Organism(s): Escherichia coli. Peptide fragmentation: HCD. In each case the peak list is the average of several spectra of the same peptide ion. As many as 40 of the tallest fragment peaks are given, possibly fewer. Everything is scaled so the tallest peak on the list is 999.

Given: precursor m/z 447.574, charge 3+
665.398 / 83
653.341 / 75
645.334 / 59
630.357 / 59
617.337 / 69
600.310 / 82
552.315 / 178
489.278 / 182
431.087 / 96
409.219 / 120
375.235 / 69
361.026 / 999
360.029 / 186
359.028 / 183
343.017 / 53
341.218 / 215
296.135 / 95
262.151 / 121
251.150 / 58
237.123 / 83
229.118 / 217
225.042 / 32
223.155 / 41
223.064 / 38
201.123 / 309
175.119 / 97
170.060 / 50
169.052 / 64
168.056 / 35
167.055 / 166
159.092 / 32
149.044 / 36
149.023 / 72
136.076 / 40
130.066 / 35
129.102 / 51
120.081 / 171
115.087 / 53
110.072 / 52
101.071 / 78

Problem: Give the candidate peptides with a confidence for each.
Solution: ASHLPFAQNISR
Match probability: 99%

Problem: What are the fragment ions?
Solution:
175.119  y1
262.151  y2
375.235  y3
489.278  y4
617.337  y5
296.135  b3
409.219  b4
653.341  b6
600.310  y5-17
101.071  immonium Q
110.072  immonium H
120.081  immonium F

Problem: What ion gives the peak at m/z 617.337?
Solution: At m/z 617.337 the ion is y5, which denotes the last 5 residues (QNISR), charge 1+.